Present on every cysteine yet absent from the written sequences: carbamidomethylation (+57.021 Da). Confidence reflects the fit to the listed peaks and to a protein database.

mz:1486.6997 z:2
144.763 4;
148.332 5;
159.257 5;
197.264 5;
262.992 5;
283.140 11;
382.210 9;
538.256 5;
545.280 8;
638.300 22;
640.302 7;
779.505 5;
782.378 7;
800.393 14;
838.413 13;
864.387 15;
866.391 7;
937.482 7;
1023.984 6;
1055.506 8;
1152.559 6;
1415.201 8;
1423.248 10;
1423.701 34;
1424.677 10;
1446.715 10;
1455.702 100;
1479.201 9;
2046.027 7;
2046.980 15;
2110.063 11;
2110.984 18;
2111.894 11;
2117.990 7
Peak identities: y5 (638.300); y7 +SI (838.413); y8 +V (937.482); y10 +SQ (1152.559); b3 +GPQ (283.140); b4 +V (382.210); b5 +Y (545.280); b8 +TM[Oxidation]A (864.387); b8-CH4SO (800.393)
Peptide matches:
1. GPQVYTM[Oxidation]APPKEEM[Oxidation]TQSQVSITCMVK, probability 90%
Molecular formula: C125H206N32O43S4
Calculated monoisotopic mass: 2971.3799 Da
Error: +1.7 ppm
Explained intensity: 25%
Backbone bonds with an ion: 8 of 25
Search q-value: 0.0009
Precursor neutral mass: 2971.385 Da
Residues the ladder does not order: G1-Q3, T6-A8, P9-Q16, S17-Q18, S20-I21, T22-K26

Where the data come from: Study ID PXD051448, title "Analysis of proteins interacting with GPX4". The biological material was derived from Homo sapiens. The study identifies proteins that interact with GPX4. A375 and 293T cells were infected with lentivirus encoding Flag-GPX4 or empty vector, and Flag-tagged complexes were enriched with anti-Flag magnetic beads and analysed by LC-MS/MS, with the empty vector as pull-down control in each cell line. The sample: strain: HEK293T; material: cell lysate; genotype: empty vector; extract: anti-Flag immunoprecipitation. Enzyme: trypsin. The mass spectrometer used was LTQ Orbitrap, with HCD as the fragmentation method.